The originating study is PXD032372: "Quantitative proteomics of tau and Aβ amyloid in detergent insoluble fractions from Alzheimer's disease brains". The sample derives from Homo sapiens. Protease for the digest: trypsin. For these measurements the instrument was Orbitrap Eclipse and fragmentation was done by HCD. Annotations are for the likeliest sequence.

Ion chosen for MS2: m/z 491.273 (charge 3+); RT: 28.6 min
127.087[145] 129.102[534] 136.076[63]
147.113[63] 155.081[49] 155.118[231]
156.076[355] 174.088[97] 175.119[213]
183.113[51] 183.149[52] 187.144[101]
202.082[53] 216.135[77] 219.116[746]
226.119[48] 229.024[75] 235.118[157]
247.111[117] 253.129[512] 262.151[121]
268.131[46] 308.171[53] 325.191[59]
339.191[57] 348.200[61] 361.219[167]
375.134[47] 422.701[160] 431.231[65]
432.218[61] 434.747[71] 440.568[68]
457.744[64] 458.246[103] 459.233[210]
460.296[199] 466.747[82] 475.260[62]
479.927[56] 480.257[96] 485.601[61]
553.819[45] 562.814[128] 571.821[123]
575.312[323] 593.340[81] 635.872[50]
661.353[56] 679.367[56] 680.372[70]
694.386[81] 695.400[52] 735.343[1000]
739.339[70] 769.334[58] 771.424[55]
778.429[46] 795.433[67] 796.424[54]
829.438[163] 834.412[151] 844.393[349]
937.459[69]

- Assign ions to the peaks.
  y1 at 156.076 | a2 at 174.088 | b2 at 202.082 | y2-H2O at 235.118 | y2 at 253.129 | b5-NH3++ at 262.151 | b6++ at 339.191 | int(PIH) at 348.200 | b8-H2O++ at 431.231 | y8-H2O++ at 457.744 | y8++ at 466.747 | y4 at 480.257 | prec-NH3+++ at 485.601 | y10-H2O++ at 562.814 | y10++ at 571.821 | y5 at 593.340 | y11++ at 635.872 | y6 at 694.386 | b7 at 778.429 | y7 at 795.433

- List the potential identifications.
  NSKPIHTTILNPH (almost certain, 99%)

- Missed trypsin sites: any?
  None were missed.

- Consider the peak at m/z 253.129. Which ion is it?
  What appears at m/z 253.129 is y2, namely the last 2 residues (PH), charge 1+.